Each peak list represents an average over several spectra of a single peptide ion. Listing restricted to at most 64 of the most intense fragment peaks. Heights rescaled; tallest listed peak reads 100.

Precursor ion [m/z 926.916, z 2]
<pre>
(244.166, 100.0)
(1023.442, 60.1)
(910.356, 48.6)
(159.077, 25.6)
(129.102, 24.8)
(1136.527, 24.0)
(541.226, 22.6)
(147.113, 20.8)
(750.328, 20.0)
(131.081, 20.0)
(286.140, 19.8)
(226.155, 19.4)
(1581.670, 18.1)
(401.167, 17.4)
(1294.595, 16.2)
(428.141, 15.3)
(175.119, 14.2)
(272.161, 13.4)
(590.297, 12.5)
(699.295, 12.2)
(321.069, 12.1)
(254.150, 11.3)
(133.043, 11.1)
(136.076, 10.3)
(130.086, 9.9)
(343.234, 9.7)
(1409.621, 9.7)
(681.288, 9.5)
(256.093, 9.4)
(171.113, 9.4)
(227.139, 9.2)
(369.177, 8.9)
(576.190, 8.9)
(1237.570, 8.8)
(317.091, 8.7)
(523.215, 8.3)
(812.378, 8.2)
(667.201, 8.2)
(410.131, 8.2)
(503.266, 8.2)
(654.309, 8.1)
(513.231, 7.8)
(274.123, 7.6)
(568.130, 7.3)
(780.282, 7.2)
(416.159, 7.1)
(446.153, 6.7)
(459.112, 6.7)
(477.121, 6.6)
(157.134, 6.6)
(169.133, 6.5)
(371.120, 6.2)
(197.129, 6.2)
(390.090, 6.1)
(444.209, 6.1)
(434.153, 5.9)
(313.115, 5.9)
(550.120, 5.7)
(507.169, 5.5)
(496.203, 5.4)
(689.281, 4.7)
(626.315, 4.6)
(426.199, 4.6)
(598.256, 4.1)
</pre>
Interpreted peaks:
147.113  y1
244.166  y2
343.234  y3
503.266  y4
590.297  y5
750.328  y6
910.356  y7
1023.442  y8
1136.527  y9
1237.570  y10
1294.595  y11
1409.621  y12
1581.670  y14
159.077  b2
272.161  b3
444.209  b5
129.102  y1-H2O
130.086  y1-NH3
226.155  y2-H2O
227.139  y2-NH3
254.150  b3-H2O
426.199  b5-H2O
541.226  b6-H2O
699.295  b8-H2O
812.378  b9-H2O
131.081  a2
169.133  internal VP-CO
171.113  internal IG
197.129  internal VP
274.123  internal LC[+57.0215]
286.140  internal IGD
321.069  internal C[+57.0215]C[+57.0215]
401.167  internal IGDD
434.153  internal LC[+57.0215]C[+57.0215]
507.169  internal C[+57.0215]SC[+57.0215]V
568.130  internal C[+57.0215]C[+57.0215]SC[+57.0215]
133.043  immonium C(cam)
Rank 1: SAIGDDGTILC[+57.0215]C[+57.0215]SC[+57.0215]VPK (confidence 0.99)
Mods: carbamidomethylation on C11, carbamidomethylation on C12 and carbamidomethylation on C14 | Cleavages seen: 14 of 16 | Order not shown by the fragments: S1-A2, G4-D5

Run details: The sample was taken from Escherichia coli. The experiment used HCD for fragmentation.